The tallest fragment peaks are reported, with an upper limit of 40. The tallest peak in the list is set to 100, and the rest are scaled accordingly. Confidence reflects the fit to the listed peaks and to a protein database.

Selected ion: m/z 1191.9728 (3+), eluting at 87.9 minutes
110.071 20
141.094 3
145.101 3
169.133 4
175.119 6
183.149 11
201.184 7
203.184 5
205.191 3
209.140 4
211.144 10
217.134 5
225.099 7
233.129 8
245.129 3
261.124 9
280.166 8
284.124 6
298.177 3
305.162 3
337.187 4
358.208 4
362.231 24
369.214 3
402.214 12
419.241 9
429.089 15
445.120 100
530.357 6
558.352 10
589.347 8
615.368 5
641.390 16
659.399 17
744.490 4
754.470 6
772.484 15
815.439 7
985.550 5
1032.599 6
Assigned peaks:
y1+: 175.119
y3+: 419.241
y5+: 589.347
y7+: 815.439
y9+: 985.550
b1+: 362.231
b3+: 558.352
b4+: 659.399
b5+: 772.484
b7+: 1032.599
y2-NH3+: 305.162
y3-NH3+: 402.214
b4-H2O+: 641.390
b5-H2O+: 754.470
a3+: 530.357
a5+: 744.490
int. IP-CO: 183.149
int. IP: 211.144
int. PF-CO: 217.134
int. SH: 225.099
int. PY-CO: 233.129
int. PF: 245.129
int. PY: 261.124
int. PVT-H2O: 280.166
int. PEG: 284.124
int. PVT: 298.177
int. PLF: 358.208
immonium H: 110.071
Rank 1: [+304.2054]-GPVTIPYPLFQSHVEDLYVEGLPEGIPFR
Estimated probability: 90%
Modified residues: an iTRAQ 8-plex tag on the N-terminus; Theoretical neutral mass: 3572.8862 Da; Cleavages seen: 10 of 28; Protein: General transcription factor II-I (Gtf2i, Q5U2Y1); Residues: 362-390; Precursor neutral mass: 3572.897 Da; Residues the ladder does not order: P2-V3, P6-Y7, P8-E20, G21-L22, P23-E24, G25-I26, P27-F28

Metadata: The specimen is from Rattus rattus. Recorded for this sample: material: INS-1E insulinoma cells; strain: INS-1E. Enzymatic digestion was performed using trypsin. Mass spectrometer: LTQ Orbitrap Velos. Fragmentation method: HCD.